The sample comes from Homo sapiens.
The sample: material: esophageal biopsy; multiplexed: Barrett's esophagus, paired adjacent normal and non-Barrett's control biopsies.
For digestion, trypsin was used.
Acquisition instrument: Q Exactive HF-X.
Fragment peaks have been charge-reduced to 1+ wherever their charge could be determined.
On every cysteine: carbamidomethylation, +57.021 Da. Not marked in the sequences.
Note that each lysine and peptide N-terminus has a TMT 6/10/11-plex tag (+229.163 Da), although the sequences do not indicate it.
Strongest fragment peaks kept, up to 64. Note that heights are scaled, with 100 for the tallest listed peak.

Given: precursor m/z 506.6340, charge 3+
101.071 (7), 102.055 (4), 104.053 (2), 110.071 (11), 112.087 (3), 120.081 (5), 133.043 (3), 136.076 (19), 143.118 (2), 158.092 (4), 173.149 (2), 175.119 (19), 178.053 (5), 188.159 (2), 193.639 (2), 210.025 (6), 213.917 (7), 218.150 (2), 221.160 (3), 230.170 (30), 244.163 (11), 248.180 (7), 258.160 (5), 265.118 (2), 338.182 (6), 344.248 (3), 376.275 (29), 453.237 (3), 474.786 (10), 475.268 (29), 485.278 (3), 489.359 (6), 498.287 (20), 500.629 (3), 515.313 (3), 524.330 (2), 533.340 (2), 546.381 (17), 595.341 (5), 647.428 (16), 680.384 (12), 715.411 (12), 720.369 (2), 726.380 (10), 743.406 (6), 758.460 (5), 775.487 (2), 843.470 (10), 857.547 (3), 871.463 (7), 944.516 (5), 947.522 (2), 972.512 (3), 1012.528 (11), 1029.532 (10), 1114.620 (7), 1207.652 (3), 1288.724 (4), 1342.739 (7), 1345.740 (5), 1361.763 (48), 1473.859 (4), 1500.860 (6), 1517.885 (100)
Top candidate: REPMQTGIK (99%)
Elemental formula: C60[13C]8H118N16[15N]2O18S; Monoisotopic mass: 1516.8801 Da; Cleavages seen: 7 of 8; From protein: ATP synthase F(1) complex subunit alpha, mitochondrial (ATP5F1A, P25705); Protein positions: 186-194; Peptide ends: one end was not made by the enzyme; Residues whose order the peaks leave open: P3-M4
Peaks accounted for: {"imm(Q)": 101.07, "imm(E)": 102.06, "imm(M)": 104.05, "imm(R-NH3)": 112.09, "b1^2+": 193.64, "cleaved tag": 230.17, "b2^2+": 258.16, "y1": 376.28, "y2": 489.36, "b2-NH3": 498.29, "p-H2O^3+": 500.63, "b2": 515.31, "y3": 546.38, "b3-NH3": 595.34, "y4": 647.43, "a4": 715.41, "b4-NH3": 726.38, "b4": 743.41, "y5-NH3": 758.46, "y5": 775.49, "a5": 843.47, "b5": 871.46, "a6": 944.52, "b6": 972.51, "b7": 1029.53, "y8-H2O": 1114.62, "p": 1517.89}